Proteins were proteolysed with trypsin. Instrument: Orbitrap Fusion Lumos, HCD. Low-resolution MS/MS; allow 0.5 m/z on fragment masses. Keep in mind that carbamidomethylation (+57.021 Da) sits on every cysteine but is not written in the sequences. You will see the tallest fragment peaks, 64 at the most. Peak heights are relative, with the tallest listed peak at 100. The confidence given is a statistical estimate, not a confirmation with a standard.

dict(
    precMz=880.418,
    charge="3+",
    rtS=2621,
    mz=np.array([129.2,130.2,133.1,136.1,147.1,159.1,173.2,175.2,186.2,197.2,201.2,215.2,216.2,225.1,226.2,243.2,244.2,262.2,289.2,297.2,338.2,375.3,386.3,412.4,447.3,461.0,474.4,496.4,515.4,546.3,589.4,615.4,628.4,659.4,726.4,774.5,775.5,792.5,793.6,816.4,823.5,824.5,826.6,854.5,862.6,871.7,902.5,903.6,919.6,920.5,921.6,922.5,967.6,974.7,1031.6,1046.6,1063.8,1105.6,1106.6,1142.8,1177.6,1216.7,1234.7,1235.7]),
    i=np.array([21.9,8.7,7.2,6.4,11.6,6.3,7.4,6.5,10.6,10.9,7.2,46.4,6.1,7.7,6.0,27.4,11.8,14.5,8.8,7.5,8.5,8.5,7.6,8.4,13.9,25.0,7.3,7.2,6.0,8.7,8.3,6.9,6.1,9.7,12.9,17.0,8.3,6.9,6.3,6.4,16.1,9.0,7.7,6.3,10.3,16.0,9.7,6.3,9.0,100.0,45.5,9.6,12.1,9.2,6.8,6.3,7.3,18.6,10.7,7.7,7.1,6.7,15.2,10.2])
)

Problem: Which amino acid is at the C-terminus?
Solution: Lysine, K.

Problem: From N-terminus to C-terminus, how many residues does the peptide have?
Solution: Number of residues: 24.

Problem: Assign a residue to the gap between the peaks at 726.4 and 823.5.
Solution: Here the gap is 97.1, a match for proline (P) with its residue mass of 97.1.

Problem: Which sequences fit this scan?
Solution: EILGTCQSVGCTVEGQPPHDVIDK (prob. 0.99)

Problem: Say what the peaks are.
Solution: {"129.2": "y1-18", "147.1": "y1", "215.2": "a2", "225.1": "b2-18", "243.2": "b2", "262.2": "y2", "338.2": "b3-18", "375.3": "y3", "412.4": "y7^2+", "461.0": "y8^2+", "474.4": "y4", "496.4": "b5-18", "589.4": "y5", "726.4": "y6", "774.5": "a7", "823.5": "y7", "824.5": "y7 isotope", "826.6": "y15^2+", "902.5": "y8-18", "919.6": "y17^2+", "920.5": "y8", "921.6": "y8 isotope", "974.7": "y18-18^2+", "1031.6": "y9-17", "1063.8": "y19^2+", "1105.6": "y10", "1106.6": "y10 isotope", "1142.8": "y21^2+", "1177.6": "a11", "1216.7": "y11-18", "1234.7": "y11", "1235.7": "y11 isotope"}

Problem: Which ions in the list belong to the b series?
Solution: b2.

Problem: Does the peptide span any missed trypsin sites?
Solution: No, none.

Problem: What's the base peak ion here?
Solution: m/z 920.5 represents y8, namely the last 8 residues (PPHDVIDK), charge 1+.